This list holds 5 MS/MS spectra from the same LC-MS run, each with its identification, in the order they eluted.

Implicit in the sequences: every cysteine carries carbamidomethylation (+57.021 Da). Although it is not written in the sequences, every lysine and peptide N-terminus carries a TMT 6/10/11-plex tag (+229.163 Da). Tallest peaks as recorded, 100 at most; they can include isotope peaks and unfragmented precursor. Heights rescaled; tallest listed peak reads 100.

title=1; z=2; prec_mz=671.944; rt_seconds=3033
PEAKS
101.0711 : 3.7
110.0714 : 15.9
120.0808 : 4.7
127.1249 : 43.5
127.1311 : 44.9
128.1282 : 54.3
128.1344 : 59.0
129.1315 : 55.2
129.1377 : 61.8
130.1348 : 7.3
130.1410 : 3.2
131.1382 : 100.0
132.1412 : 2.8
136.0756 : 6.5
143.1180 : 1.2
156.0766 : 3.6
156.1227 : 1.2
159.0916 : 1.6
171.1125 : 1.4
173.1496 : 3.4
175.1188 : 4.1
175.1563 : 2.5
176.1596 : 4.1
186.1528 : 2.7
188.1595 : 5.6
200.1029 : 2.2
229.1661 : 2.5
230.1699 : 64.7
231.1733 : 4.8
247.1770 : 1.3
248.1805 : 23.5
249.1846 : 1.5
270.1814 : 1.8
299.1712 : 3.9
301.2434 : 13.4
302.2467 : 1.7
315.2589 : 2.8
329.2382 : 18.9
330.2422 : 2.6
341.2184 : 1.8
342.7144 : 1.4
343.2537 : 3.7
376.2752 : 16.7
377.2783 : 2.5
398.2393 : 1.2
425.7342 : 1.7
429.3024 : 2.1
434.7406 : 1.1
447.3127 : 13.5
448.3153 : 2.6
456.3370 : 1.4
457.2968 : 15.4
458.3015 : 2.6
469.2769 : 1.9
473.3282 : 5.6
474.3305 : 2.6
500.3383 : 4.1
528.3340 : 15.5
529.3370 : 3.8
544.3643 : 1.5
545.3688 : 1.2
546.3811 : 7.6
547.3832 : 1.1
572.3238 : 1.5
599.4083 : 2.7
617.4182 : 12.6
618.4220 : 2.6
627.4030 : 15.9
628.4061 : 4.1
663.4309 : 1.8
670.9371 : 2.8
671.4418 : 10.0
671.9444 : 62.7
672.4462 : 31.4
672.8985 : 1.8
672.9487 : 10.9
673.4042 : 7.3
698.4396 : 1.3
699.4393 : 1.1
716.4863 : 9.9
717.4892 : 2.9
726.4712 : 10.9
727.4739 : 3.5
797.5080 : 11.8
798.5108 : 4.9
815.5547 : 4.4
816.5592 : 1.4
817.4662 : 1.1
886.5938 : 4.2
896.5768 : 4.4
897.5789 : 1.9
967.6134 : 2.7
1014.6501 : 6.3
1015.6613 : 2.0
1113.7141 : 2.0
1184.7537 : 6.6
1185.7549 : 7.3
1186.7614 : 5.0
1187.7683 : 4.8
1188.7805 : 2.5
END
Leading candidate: VQAVVAVAK
Reliability: 99%
Identified fragments: y1 = 376.2752, y2 = 447.3127, y3 = 546.3811, y4 = 617.4182, y5 = 716.4863, y6 = 815.5547, y7 = 886.5938, y8 = 1014.6501, b1 = 329.2382, b2 = 457.2968, b3 = 528.3340, b4 = 627.4030, b5 = 726.4712, b6 = 797.5080, b7 = 896.5768, b8 = 967.6134, y4-H2O = 599.4083, a1 = 301.2434, a2 = 429.3024, a3 = 500.3383, parent-NH3++ = 663.4309, parent++ = 671.9444, internal AV-CO = 143.1180, internal AV = 171.1125, internal QA = 200.1029, internal AVV = 270.1814, internal QAV = 299.1712, internal AVVA = 341.2184, internal QAVV = 398.2393, imm Q = 101.0711, whole tag = 230.1699, tag reporter = 127.1249, tag reporter = 127.1311, tag reporter = 128.1282, tag reporter = 128.1344, tag reporter = 129.1315, tag reporter = 129.1377, tag reporter = 130.1348, tag reporter = 130.1410, tag reporter = 131.1382, tag reporter isotope = 132.1412, whole tag isotope = 231.1733, a1 isotope = 302.2467, b1 isotope = 330.2422, y1 isotope = 377.2783, y2 isotope = 448.3153, b2 isotope = 458.3015, b3 isotope = 529.3370, y3 isotope = 547.3832, y4 isotope = 618.4220, b4 isotope = 628.4061, parent++ isotope = 672.4462, parent++ 2nd isotope = 672.9487, y5 isotope = 717.4892, b5 isotope = 727.4739, b6 isotope = 798.5108, y6 isotope = 816.5592, b7 isotope = 897.5789, y8 isotope = 1015.6613

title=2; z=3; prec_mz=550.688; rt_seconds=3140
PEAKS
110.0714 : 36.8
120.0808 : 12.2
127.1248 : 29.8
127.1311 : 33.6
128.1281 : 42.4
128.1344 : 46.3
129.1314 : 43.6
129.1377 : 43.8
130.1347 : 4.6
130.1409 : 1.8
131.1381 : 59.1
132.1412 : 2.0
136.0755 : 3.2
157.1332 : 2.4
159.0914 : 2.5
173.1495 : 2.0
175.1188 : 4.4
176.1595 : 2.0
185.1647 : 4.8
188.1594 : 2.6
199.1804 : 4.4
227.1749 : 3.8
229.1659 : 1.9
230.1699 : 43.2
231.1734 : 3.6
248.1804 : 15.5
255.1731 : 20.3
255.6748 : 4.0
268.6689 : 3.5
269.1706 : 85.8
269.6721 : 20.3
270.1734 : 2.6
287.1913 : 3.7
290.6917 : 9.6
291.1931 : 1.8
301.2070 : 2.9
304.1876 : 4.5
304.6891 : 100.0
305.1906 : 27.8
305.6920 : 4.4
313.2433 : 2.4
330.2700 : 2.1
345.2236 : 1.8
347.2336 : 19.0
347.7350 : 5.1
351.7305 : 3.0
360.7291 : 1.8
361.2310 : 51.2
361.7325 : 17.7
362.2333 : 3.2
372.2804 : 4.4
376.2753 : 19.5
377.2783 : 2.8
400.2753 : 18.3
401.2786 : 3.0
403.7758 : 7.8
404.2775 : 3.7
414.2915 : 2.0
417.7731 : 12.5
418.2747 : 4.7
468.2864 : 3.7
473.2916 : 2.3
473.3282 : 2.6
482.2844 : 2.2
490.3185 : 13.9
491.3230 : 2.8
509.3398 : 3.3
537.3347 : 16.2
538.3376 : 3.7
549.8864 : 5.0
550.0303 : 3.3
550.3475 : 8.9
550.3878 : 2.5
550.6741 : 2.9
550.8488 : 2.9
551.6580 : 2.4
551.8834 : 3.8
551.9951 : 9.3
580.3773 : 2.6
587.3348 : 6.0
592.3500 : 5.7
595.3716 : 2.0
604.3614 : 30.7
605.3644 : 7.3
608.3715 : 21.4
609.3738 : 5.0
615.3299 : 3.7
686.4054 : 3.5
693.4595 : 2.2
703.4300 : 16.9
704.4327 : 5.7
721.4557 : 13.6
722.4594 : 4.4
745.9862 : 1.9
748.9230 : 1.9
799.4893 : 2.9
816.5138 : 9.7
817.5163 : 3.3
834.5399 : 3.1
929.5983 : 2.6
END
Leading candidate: GLHALILVNNK
Reliability: 99%
Identified fragments: y1 = 376.2753, y2 = 490.3185, y3 = 604.3614, y4 = 703.4300, y5 = 816.5138, y6 = 929.5983, b1 = 287.1913, b2 = 400.2753, b3 = 537.3347, b3++ = 269.1706, b4 = 608.3715, b4++ = 304.6891, b5 = 721.4557, b5++ = 361.2310, b6 = 834.5399, b6++ = 417.7731, y2-NH3 = 473.2916, y3-NH3 = 587.3348, y4-NH3 = 686.4054, y5-NH3 = 799.4893, a2 = 372.2804, a3 = 509.3398, a4 = 580.3773, a5 = 693.4595, internal LI-CO = 199.1804, internal LI = 227.1749, imm H = 110.0714, whole tag = 230.1699, tag reporter = 127.1248, tag reporter = 127.1311, tag reporter = 128.1281, tag reporter = 128.1344, tag reporter = 129.1314, tag reporter = 129.1377, tag reporter = 130.1347, tag reporter = 130.1409, tag reporter = 131.1381, tag reporter isotope = 132.1412, whole tag isotope = 231.1734, b3++ isotope = 269.6721, b3++ 2nd isotope = 270.1734, b4++ isotope = 305.1906, b4++ 2nd isotope = 305.6920, b5++ isotope = 361.7325, b5++ 2nd isotope = 362.2333, y1 isotope = 377.2783, b2 isotope = 401.2786, b6++ isotope = 418.2747, y2 isotope = 491.3230, b3 isotope = 538.3376, y3 isotope = 605.3644, b4 isotope = 609.3738, y4 isotope = 704.4327, b5 isotope = 722.4594, y5 isotope = 817.5163

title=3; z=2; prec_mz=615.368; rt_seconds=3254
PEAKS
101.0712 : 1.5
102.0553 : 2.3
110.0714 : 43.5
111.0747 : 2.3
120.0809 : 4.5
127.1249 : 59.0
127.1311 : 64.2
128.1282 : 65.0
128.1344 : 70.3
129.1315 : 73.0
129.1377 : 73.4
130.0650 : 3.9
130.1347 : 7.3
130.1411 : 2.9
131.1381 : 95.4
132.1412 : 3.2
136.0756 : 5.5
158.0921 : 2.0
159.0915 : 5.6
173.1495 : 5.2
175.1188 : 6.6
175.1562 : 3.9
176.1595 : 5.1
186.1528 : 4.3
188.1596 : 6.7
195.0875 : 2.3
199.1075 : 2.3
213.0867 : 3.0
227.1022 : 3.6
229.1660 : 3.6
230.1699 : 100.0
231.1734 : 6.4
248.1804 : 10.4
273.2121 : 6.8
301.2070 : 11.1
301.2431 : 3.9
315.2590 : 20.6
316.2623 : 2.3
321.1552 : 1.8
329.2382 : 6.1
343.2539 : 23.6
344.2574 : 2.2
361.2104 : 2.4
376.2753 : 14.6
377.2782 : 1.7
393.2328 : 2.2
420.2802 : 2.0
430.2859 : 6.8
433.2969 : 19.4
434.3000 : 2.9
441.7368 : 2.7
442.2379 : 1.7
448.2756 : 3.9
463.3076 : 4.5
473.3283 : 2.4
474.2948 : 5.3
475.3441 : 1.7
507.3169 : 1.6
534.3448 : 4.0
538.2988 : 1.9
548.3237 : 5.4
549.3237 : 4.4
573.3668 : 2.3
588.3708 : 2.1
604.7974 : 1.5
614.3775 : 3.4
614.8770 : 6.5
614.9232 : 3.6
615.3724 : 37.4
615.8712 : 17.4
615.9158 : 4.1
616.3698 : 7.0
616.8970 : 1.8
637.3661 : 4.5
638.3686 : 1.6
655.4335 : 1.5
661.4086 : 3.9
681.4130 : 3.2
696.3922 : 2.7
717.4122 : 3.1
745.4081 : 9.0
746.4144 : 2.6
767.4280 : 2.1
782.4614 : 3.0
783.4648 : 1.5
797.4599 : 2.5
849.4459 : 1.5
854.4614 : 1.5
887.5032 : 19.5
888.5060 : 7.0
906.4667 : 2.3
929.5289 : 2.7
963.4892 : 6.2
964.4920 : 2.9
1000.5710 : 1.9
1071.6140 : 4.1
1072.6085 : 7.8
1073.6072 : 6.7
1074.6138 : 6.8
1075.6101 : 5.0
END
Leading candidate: AFTFASK
Reliability: 90%
Identified fragments: y1 = 376.2753, y2 = 463.3076, y3 = 534.3448, y4 = 681.4130, y5 = 782.4614, y6 = 929.5289, b1 = 301.2070, b2 = 448.2756, b4 = 696.3922, b5 = 767.4280, b6 = 854.4614, a1 = 273.2121, a2 = 420.2802, parent++ = 615.3724, imm F = 120.0809, whole tag = 230.1699, tag reporter = 127.1249, tag reporter = 127.1311, tag reporter = 128.1282, tag reporter = 128.1344, tag reporter = 129.1315, tag reporter = 129.1377, tag reporter = 130.1347, tag reporter = 130.1411, tag reporter = 131.1381, tag reporter isotope = 132.1412, whole tag isotope = 231.1734, y1 isotope = 377.2782, parent++ isotope = 615.8712, parent++ 2nd isotope = 616.3698, y5 isotope = 783.4648

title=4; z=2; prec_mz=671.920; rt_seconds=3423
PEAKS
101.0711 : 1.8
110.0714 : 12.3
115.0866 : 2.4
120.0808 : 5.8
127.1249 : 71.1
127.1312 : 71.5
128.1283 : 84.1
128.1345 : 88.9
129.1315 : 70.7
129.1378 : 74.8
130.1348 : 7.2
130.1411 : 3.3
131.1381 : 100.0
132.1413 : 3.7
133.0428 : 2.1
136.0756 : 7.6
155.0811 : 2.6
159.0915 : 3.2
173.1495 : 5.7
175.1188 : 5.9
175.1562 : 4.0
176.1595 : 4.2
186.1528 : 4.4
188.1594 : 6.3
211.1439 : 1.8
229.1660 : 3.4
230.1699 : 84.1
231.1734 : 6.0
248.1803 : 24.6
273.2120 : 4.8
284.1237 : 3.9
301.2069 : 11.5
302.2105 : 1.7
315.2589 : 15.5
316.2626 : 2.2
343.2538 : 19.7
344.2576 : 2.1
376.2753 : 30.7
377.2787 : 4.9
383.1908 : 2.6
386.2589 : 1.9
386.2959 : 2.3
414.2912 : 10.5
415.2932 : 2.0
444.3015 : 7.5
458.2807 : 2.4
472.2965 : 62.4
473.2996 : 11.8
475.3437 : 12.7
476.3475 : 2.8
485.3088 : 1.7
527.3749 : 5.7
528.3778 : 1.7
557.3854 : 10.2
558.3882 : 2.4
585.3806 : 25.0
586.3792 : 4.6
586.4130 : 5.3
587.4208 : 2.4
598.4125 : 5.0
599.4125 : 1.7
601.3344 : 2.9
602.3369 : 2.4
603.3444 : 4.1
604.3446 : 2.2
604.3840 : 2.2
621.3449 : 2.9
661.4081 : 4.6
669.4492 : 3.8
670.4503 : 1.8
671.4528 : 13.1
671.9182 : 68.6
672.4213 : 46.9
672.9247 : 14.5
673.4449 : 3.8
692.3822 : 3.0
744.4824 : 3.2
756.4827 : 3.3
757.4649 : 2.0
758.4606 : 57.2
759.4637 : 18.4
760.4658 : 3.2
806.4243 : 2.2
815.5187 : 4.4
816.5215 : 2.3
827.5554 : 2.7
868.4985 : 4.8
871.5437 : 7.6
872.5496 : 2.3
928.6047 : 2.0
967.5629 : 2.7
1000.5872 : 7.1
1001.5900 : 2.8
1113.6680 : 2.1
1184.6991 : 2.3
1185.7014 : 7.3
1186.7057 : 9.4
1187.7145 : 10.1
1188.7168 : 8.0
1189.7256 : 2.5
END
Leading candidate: IEIPGEVK
Reliability: 99%
Identified fragments: y1 = 376.2753, y2 = 475.3437, y3 = 604.3840, y4 = 661.4081, y5 = 758.4606, y6 = 871.5437, y7 = 1000.5872, b1 = 343.2538, b2 = 472.2965, b3 = 585.3806, b6 = 868.4985, b7 = 967.5629, y3-H2O = 586.3792, a1 = 315.2589, a2 = 444.3015, a3 = 557.3854, parent++ = 671.9182, internal PG = 155.0811, internal IP = 211.1439, internal PGE = 284.1237, internal PGEV = 383.1908, whole tag = 230.1699, tag reporter = 127.1249, tag reporter = 127.1312, tag reporter = 128.1283, tag reporter = 128.1345, tag reporter = 129.1315, tag reporter = 129.1378, tag reporter = 130.1348, tag reporter = 130.1411, tag reporter = 131.1381, tag reporter isotope = 132.1413, whole tag isotope = 231.1734, a1 isotope = 316.2626, b1 isotope = 344.2576, y1 isotope = 377.2787, b2 isotope = 473.2996, y2 isotope = 476.3475, a3 isotope = 558.3882, parent++ isotope = 672.4213, parent++ 2nd isotope = 672.9247, y5 isotope = 759.4637, y5 2nd isotope = 760.4658, y6 isotope = 872.5496, y7 isotope = 1001.5900

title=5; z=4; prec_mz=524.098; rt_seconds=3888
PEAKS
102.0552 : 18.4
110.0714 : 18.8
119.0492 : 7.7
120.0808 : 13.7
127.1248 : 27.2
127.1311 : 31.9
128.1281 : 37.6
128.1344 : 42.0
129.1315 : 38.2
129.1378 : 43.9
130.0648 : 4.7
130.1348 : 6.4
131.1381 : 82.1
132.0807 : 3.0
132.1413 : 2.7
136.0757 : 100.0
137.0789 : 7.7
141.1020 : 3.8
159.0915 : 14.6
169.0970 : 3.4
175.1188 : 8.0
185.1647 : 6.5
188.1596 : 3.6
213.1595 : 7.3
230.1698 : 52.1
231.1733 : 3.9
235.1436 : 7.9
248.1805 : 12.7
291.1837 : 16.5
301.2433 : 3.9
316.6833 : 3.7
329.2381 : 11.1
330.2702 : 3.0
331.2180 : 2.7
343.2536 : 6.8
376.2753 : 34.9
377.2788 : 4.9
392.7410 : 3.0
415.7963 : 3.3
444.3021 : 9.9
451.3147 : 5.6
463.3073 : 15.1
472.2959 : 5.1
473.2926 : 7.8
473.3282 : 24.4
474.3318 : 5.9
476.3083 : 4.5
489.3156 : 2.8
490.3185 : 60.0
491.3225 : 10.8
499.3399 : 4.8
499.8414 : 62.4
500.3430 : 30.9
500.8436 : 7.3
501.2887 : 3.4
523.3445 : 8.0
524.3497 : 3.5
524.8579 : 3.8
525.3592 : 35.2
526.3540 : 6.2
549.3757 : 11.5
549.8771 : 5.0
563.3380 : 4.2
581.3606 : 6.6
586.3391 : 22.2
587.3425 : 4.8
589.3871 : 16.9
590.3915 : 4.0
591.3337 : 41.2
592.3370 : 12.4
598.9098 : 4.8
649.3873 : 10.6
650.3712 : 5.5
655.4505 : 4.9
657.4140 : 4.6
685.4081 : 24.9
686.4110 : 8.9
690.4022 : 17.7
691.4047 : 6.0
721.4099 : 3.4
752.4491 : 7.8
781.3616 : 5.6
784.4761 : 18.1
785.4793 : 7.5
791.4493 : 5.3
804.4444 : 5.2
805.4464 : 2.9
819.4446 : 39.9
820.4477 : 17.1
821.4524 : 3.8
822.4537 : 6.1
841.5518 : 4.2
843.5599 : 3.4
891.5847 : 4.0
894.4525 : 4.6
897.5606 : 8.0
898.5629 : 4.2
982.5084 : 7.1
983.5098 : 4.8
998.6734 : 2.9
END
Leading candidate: LENVVLVVPAKPK
Reliability: 99%
Identified fragments: y1 = 376.2753, y2 = 473.3282, y3++ = 415.7963, y4++ = 451.3147, y5 = 998.6734, y5++ = 499.8414, y6++ = 549.3757, y7++ = 598.9098, y8++ = 655.4505, b1 = 343.2536, b2 = 472.2959, b3 = 586.3391, b4 = 685.4081, b5 = 784.4761, b6 = 897.5606, a2 = 444.3021, a4 = 657.4140, internal PAK = 526.3540, imm E = 102.0552, whole tag = 230.1698, tag reporter = 127.1248, tag reporter = 127.1311, tag reporter = 128.1281, tag reporter = 128.1344, tag reporter = 129.1315, tag reporter = 129.1378, tag reporter = 130.1348, tag reporter = 131.1381, tag reporter isotope = 132.1413, whole tag isotope = 231.1733, y1 isotope = 377.2788, y2 isotope = 474.3318, y5++ isotope = 500.3430, y5++ 2nd isotope = 500.8436, y6++ isotope = 549.8771, b3 isotope = 587.3425, b4 isotope = 686.4110, b5 isotope = 785.4793, b6 isotope = 898.5629

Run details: Derived from Oreochromis niloticus niloticus. Conditions of this sample: fraction: 10. Protein cleavage by trypsin. Fragmentation was carried out by HCD, with Q Exactive as the instrument.